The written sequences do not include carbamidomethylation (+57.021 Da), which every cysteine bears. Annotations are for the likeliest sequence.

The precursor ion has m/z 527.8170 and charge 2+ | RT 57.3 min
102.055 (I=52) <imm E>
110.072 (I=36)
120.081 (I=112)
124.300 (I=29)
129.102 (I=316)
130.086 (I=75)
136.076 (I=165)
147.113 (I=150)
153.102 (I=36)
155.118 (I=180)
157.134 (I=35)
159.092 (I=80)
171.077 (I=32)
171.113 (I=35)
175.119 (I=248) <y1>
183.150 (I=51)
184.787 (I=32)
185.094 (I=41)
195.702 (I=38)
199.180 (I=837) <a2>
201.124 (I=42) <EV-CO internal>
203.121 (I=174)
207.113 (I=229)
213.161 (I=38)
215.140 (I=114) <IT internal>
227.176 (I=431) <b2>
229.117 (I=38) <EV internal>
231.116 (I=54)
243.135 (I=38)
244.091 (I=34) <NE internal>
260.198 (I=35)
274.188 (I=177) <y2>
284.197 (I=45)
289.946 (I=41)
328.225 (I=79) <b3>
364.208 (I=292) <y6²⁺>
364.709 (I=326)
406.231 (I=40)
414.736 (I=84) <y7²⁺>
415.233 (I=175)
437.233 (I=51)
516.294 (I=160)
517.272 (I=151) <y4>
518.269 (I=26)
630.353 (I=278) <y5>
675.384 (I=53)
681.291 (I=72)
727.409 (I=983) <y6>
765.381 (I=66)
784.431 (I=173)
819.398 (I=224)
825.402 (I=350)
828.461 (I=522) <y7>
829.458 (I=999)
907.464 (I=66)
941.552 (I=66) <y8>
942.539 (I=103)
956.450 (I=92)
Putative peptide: IITPLNEVR [0.99]
Modifications: none
Formula: C47H83N13O14
Monoisotopic mass: 1053.6182 Da
Mass error: +1.1 ppm
Cleavages seen: 7 of 8
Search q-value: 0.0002
Measured neutral mass: 1053.619 Da

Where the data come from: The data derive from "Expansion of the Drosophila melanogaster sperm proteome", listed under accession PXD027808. The sample was prepared from Drosophila melanogaster. The sample: strain: w1118; material: sperm from seminal vesicles; time: 7 days old; medium: cornmeal medium. Digestion of the proteins employed trypsin. Measurements were performed with Q Exactive as the instrument.